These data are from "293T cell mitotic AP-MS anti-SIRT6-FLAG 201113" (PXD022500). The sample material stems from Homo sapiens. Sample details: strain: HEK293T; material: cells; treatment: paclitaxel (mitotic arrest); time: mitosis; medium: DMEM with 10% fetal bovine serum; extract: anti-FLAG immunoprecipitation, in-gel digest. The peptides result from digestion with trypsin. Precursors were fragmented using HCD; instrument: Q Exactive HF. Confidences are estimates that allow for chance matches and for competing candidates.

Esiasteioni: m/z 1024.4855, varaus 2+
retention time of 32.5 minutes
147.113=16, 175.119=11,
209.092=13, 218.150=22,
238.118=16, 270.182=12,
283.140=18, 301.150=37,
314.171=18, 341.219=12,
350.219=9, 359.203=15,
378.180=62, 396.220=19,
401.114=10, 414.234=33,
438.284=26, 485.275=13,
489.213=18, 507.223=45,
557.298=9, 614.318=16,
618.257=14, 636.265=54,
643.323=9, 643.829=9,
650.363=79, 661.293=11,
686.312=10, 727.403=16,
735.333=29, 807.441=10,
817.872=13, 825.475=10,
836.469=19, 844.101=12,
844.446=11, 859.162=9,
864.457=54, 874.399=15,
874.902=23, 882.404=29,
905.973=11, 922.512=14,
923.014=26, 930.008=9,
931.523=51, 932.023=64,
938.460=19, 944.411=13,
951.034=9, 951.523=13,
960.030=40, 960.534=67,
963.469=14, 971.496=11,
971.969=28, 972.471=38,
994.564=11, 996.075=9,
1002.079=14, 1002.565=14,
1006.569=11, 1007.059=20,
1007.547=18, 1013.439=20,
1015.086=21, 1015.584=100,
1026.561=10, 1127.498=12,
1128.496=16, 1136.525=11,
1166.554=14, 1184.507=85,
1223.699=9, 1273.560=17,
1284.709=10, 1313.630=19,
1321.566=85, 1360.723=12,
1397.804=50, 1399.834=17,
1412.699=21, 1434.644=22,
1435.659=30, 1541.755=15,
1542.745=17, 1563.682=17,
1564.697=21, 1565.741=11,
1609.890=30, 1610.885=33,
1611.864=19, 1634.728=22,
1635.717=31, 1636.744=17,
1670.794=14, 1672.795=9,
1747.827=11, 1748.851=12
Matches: {"(+57.02)-DKLAELHGNMFVEEC(+57.02)AK": 0.60, "D(+57.02)KLAELHGNMFVEEC(+57.02)AK": 0.20, "DK(+57.02)LAELHGNMFVEEC(+57.02)AK": 0.10}
Localization is not certain.
Assignments (top candidate): y1 +K 147.113; y2 +A 218.150; y3 +C(+57.02) 378.180; y4 +E 507.223; y5 +E 636.265; y6 +V 735.333; y7 +F 882.404; y8 +M 1013.439; y9 +N 1127.498; y10 +G 1184.507; y11 +H 1321.566; y11^2 661.293; y12 +L 1434.644; y13 +E 1563.682; y14 +A 1634.728; y14^2 817.872; y15 +L 1747.827; y15^2 874.399; y16^2 +K 938.460; b2 +(+57.02)-DK 301.150; b3 +L 414.234; b4 +A 485.275; b5 +E 614.318; b6 +L 727.403; b7 +H 864.457; b10 +GNM 1166.554; b11 +F 1313.630; b12 +V 1412.699; b13 +E 1541.755; b14 +E 1670.794; y4-18 489.213; y5-18 618.257; b2-18 283.140; b3-18 396.220; int(LAE) 314.171; y15^2+i 874.902; y9+i 1128.496; y12+i 1435.659; y13+i 1564.697